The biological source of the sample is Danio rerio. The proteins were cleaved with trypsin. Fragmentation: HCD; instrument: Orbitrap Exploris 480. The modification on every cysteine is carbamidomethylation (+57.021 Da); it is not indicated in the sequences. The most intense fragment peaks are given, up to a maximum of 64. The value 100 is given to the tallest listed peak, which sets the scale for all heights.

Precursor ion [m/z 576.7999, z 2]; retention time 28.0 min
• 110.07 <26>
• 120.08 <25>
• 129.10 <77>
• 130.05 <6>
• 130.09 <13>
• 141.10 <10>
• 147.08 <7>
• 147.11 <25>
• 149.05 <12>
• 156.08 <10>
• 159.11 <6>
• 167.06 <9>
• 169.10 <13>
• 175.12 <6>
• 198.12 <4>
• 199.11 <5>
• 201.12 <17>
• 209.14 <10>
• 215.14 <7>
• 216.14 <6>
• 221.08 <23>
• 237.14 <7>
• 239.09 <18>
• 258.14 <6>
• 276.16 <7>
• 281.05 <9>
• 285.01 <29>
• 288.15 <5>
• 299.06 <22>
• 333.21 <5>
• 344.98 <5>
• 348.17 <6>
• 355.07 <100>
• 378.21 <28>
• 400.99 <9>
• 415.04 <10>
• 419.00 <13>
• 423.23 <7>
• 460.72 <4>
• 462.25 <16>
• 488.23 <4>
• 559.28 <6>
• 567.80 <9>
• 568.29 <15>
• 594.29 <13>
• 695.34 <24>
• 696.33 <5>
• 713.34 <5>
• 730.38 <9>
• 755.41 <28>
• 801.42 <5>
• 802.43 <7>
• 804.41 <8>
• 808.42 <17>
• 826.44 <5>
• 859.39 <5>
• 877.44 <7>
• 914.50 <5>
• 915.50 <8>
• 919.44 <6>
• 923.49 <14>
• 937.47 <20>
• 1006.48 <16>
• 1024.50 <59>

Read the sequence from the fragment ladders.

The 2+ precursor at m/z 576.7999 corresponds to a neutral mass of 1151.585 Da.

y series read C-terminus first; origin at water plus a proton (19.018):
y1 147.11: +128.09 = K
y2 276.16: +129.05 = E
y3 423.23: +147.07 = F
y5 594.29: +171.06 = tentatively G + N, order unknown
y6 695.34: +101.05 = T
y7 808.42: +113.08 = L/I
y8 937.47: +129.05 = E
y9 1024.50: +87.03 = S
Whole peptide (MH+) minus the last y ion: 128.09 = K

b series from the N-terminal end, starting value H+ (1.007):
b2 216.14: +215.13 = tentatively K + S, order unknown
b? 730.38: +514.24 = a stretch that the mass alone does not identify
b? 877.44: +147.06 = F
b? 1006.48: +129.04 = E
Remaining mass between the last b ion and MH+ - H2O: 128.10 = K

What the steps support is KSELT{171.06}FEK; they leave the rest open. L is written for L/I.

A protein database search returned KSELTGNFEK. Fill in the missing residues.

171.06: GN, 171.064 by calculation
The whole peptide comes to 1151.582 Da, against 1151.585 measured.

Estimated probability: 0.99
Fragment annotation:
m/z 120.08: imm F
m/z 129.10: y1-18
m/z 130.09: y1-17
m/z 147.11: y1
m/z 198.12: b2-18
m/z 199.11: b2-17
m/z 216.14: b2
m/z 258.14: y2-18
m/z 276.16: y2
m/z 423.23: y3
m/z 460.72: y8-17^2
m/z 567.80: parent-18^2
m/z 568.29: parent-17^2
m/z 594.29: y5
m/z 695.34: y6
m/z 713.34: b7-17
m/z 730.38: b7
m/z 808.42: y7
m/z 877.44: b8
m/z 937.47: y8
m/z 1006.48: b9
m/z 1024.50: y9